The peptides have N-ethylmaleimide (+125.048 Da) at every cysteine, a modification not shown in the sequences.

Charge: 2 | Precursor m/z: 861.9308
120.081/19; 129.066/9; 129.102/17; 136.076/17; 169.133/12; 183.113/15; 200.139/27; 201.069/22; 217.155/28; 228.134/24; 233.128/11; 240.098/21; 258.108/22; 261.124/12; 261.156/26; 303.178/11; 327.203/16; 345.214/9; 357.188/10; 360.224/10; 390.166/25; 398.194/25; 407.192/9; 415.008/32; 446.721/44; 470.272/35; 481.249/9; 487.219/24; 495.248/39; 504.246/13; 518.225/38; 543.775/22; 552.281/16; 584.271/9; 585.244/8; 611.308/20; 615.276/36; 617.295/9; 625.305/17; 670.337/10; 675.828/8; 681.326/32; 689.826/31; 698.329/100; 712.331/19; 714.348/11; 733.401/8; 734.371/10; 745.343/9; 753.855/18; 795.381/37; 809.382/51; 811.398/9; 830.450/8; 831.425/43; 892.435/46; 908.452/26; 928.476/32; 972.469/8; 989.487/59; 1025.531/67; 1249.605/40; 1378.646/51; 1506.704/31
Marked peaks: 217.16: y2 +VV | 345.21: y3 +Q | 734.37: y6 +PYE | 831.43: y7 +P | 928.48: y8 +P | 1025.53: y9 +P | 357.19: b2 +K(gg)N | 470.27: b3 +I | 698.33: b4 +C | 795.38: b5 +P | 892.44: b6 +P | 446.72: b6++ | 989.49: b7 +P | 495.25: b7++ | 543.78: b8++ +P | 1249.61: b9 +Y | 625.31: b9++ | 1378.65: b10 +E | 689.83: b10++ | 1506.70: b11 +Q | 753.86: b11++ | 327.20: y3-H2O | 972.47: b7-NH3 | 745.34: b11-NH3++ | 670.34: a4 | 200.14: internal-NI-CO | 228.13: internal-NI | 233.13: internal-PY-CO | 240.10: internal-EQ-H2O | 258.11: internal-EQ | 261.12: internal-PY | 390.17: internal-PYE | 487.22: internal-PPYE | 518.23: internal-PYEQ | 552.28: internal-PPPPY | 584.27: internal-PPPYE | 615.28: internal-PPYEQ | 617.30: internal-PYEQV | 681.33: internal-PPPPYE | 712.33: internal-PPPYEQ | 714.35: internal-PPYEQV | 136.08: imm Y
Ranked matches:
* K(gg)NICPPPPYEQVV (confidence 99%)
Calculated monoisotopic mass: 1721.8447 Da
Error: +1.4 ppm
Intensity explained: 76%
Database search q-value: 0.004
Protein: Uncharacterized protein (CELE_F08F1.3, O17390)
Position in protein: 102-114
Organism: Caenorhabditis elegans
Observed mass: 1721.847 Da
Order taken from the database: K1-N2

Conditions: The sample was taken from Caenorhabditis elegans. Sample details: material: whole worms; genotype: wild type; time: day 5 of adulthood; extract: diGly (K-ε-GG) peptide enrichment; treatment: rpn-6 RNAi. Protein digestion was performed with trypsin. Mass spectrometer Q Exactive HF, fragmentation HCD.